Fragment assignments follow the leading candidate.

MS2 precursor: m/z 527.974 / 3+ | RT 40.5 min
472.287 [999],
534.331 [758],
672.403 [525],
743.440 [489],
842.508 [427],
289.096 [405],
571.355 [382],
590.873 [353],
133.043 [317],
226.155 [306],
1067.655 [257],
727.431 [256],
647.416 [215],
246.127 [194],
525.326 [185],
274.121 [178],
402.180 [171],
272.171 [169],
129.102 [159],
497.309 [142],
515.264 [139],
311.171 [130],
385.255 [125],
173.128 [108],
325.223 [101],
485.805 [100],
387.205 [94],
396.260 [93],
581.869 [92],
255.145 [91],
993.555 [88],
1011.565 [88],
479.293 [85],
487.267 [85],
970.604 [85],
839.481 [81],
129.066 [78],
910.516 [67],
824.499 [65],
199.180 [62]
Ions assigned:
| m/z | ion |
|---|---|
| 255.145 | y2-NH3 |
| 272.171 | y2 |
| 385.255 | y3 |
| 472.287 | y4 |
| 571.355 | y5 |
| 672.403 | y6 |
| 743.440 | y7 |
| 824.499 | y8-H2O |
| 842.508 | y8 |
| 910.516 | b9 |
| 993.555 | b10-H2O |
| 1011.565 | b10 |
Peptide call: PATLNSRVATVSLPR (confident, 99%)
Formula: C68H120N22O21
Monoisotopic mass: 1580.8998 Da
Explained intensity: 40%
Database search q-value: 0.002
Organism: Sus scrofa
Neutral mass: 1580.900 Da

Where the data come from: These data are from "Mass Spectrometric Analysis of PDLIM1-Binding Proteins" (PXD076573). The sample under study is from Homo sapiens. The sample: strain: HTR8/SVneo; material: cell lysate; extract: immunoprecipitation (protein A/G beads), SDS-PAGE. Digestion was done with trypsin. Which instrument and fragmentation? LTQ Orbitrap Elite and HCD.